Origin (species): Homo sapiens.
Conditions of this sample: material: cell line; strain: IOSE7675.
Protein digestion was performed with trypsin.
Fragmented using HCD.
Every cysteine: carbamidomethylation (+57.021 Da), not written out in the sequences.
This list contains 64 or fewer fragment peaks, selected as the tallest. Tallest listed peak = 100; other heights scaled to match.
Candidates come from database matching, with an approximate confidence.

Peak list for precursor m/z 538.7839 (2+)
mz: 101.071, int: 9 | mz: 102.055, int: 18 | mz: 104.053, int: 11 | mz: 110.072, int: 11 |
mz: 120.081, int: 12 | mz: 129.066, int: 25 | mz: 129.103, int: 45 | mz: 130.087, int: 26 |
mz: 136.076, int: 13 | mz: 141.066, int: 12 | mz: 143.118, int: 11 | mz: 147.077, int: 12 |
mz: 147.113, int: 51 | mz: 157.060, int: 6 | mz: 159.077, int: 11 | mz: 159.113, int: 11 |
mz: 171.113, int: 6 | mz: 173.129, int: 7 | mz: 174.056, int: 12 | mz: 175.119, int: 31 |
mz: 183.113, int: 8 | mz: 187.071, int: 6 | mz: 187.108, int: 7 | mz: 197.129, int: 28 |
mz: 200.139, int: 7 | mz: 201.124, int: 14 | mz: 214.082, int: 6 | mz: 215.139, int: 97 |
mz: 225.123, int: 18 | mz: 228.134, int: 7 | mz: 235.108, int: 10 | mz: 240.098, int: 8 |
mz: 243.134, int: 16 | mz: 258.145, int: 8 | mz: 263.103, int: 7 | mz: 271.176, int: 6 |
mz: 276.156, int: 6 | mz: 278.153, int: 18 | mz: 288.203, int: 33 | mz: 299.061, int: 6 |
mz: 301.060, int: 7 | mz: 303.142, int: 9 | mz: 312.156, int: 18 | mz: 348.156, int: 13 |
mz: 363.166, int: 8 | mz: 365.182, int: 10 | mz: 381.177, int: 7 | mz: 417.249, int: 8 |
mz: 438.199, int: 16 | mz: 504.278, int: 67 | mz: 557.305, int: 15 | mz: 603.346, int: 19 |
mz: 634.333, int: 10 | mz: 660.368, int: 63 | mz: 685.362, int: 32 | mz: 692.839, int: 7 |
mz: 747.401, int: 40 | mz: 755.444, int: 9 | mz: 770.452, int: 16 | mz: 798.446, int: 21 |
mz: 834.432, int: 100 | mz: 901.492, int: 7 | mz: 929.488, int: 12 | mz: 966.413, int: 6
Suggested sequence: Q(deam)LSSGVSEIR, 99%
Mods: deamidation on Q1
Mass error: +2.1 ppm
Measured neutral mass: 1075.553 Da
Interpreted peaks:
mz: 101.071, int: 9 (unknown) | mz: 102.055, int: 18 (a1) | mz: 104.053, int: 11 (unknown) | mz: 110.072, int: 11 (unknown) |
mz: 120.081, int: 12 (unknown) | mz: 129.066, int: 25 (unknown) | mz: 129.103, int: 45 (unknown) | mz: 130.087, int: 26 (unknown) |
mz: 136.076, int: 13 (unknown) | mz: 141.066, int: 12 (unknown) | mz: 143.118, int: 11 (unknown) | mz: 147.077, int: 12 (unknown) |
mz: 147.113, int: 51 (unknown) | mz: 157.060, int: 6 (unknown) | mz: 159.077, int: 11 (unknown) | mz: 159.113, int: 11 (int VS-CO) |
mz: 171.113, int: 6 (unknown) | mz: 173.129, int: 7 (int LS-CO) | mz: 174.056, int: 12 (unknown) | mz: 175.119, int: 31 (y1) |
mz: 183.113, int: 8 (int LS-H2O) | mz: 187.071, int: 6 (unknown) | mz: 187.108, int: 7 (int VS) | mz: 197.129, int: 28 (unknown) |
mz: 200.139, int: 7 (unknown) | mz: 201.124, int: 14 (int LS) | mz: 214.082, int: 6 (unknown) | mz: 215.139, int: 97 (a2) |
mz: 225.123, int: 18 (b2-H2O) | mz: 228.134, int: 7 (unknown) | mz: 235.108, int: 10 (unknown) | mz: 240.098, int: 8 (unknown) |
mz: 243.134, int: 16 (b2) | mz: 258.145, int: 8 (unknown) | mz: 263.103, int: 7 (unknown) | mz: 271.176, int: 6 (y2-NH3) |
mz: 276.156, int: 6 (unknown) | mz: 278.153, int: 18 (unknown) | mz: 288.203, int: 33 (y2) | mz: 299.061, int: 6 (unknown) |
mz: 301.060, int: 7 (unknown) | mz: 303.142, int: 9 (unknown) | mz: 312.156, int: 18 (b3-H2O) | mz: 348.156, int: 13 (unknown) |
mz: 363.166, int: 8 (unknown) | mz: 365.182, int: 10 (unknown) | mz: 381.177, int: 7 (unknown) | mz: 417.249, int: 8 (y3) |
mz: 438.199, int: 16 (unknown) | mz: 504.278, int: 67 (y4) | mz: 557.305, int: 15 (unknown) | mz: 603.346, int: 19 (y5) |
mz: 634.333, int: 10 (unknown) | mz: 660.368, int: 63 (y6) | mz: 685.362, int: 32 (unknown) | mz: 692.839, int: 7 (unknown) |
mz: 747.401, int: 40 (y7) | mz: 755.444, int: 9 (unknown) | mz: 770.452, int: 16 (unknown) | mz: 798.446, int: 21 (unknown) |
mz: 834.432, int: 100 (y8) | mz: 901.492, int: 7 (unknown) | mz: 929.488, int: 12 (unknown) | mz: 966.413, int: 6 (unknown)